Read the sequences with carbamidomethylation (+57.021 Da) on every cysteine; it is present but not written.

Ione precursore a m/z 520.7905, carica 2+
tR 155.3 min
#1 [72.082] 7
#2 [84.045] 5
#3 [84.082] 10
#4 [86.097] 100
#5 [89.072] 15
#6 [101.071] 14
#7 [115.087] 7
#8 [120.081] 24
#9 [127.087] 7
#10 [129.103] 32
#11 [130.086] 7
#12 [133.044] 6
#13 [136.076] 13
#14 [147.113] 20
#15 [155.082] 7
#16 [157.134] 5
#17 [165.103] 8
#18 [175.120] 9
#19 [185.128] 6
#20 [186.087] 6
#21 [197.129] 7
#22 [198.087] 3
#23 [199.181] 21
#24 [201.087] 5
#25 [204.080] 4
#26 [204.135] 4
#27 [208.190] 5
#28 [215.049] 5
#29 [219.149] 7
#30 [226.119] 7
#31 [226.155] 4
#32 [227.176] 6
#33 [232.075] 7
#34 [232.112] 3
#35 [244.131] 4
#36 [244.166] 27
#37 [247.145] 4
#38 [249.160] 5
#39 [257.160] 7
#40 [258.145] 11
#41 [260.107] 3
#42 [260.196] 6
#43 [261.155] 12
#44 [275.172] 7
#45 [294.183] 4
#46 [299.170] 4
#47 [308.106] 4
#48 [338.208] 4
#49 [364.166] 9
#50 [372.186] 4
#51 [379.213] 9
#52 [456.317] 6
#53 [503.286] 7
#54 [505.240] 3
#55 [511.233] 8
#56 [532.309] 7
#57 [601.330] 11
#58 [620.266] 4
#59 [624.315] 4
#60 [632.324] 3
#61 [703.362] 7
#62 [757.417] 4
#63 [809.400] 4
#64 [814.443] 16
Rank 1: (-17.03)-QLIAELENK
Confidence: high
Elemental formula: C46H77N11O16
Monoisotopic mass: 1039.5550 Da
Precursor mass error: +11.0 ppm
Matched intensity: 39%
Bond coverage: 5 of 8
Protein: ZZ-type domain-containing protein (DTNA, A0ABI7XIL1)
Neutral mass: 1039.566 Da
Labelled peaks: 86.097: imm(L/I), 129.103: y1-H2O+, 147.113: y1+, 101.071: imm(Q), 261.155: y2+, 84.082: imm(K-NH3), 197.129: a2+, 130.086: y1-NH3+, 503.286: y4+, 703.362: y6+, 84.045: a1+, 244.131: y2-NH3+, 372.186: y3-H2O+, 338.208: b3+, 632.324: y5+

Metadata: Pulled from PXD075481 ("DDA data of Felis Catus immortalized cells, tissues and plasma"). Sample from Felis catus. Sample details: material: brain tissue; health: healthy. Peptides were produced with trypsin as the protease. The peptide ions were fragmented by HCD; the mass spectrometer was Q Exactive HF.